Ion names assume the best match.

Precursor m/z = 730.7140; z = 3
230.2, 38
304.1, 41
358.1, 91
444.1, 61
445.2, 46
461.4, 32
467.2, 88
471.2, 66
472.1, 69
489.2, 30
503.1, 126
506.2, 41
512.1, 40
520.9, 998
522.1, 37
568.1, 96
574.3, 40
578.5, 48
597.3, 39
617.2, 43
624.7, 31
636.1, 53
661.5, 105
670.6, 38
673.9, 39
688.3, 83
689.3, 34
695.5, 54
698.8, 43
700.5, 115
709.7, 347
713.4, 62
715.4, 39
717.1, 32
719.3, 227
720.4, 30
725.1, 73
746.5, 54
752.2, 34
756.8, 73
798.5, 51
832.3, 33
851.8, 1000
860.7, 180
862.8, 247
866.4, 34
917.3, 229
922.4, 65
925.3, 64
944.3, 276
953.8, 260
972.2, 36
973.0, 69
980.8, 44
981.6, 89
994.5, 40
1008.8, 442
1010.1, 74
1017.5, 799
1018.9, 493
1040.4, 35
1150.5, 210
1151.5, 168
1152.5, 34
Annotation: 304.1 y2 +ER, 467.2 y3 +Y, 1040.4 y6 +SK[+229.1629]E, 520.9 y6^2, 860.7 y12^2, 917.3 y13^2 +I, 358.1 b1 +[+229.1629]-Q, 471.2 b2 +I, 688.3 b4 +GC[+57.0215], 922.4 b6 +YA, 1150.5 b8 +LD, 862.8 b11^2 +SK[+229.1629]E, 944.3 b12^2 +Y, 1008.8 b13^2 +E, 661.5 y9-H2O^2, 1017.5 b7-H2O, 851.8 y12-H2O^2 or y12-NH3^2, 689.3 b4 iso1, 1151.5 b8 iso1
Peptide: [+229.1629]-QIGC[+57.0215]YALDSK[+229.1629]EYER
P(correct): 0.99
Alternatives: none close
Chemical formula: C90[13C]8H154N22[15N]2O30S; Calculated monoisotopic mass: 2189.1192 Da; Precursor error: +0.4 ppm; Explained intensity: 60%; Source protein: Nuclear migration protein NUM1 (NUM1, Q00402); Position in protein: 1508-1521

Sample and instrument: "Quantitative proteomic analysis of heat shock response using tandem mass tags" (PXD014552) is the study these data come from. Taxonomy: Saccharomyces cerevisiae. Yeast proteome changes during the heat shock response were quantified with TMT 2-plex labelling to assess the precision of peptide-level quantitation using multinotch MS3. Each labelled mix combines two conditions, was fractionated by basic-pH reversed-phase chromatography, and was analysed as a series of fractions; three such experiments were run. The sample: run type: fraction series; method: TMT 2-plex, multinotch SPS-MS3, Orbitrap Fusion; fraction: super-fraction 3. Fragment m/z values are accurate only to about 0.5.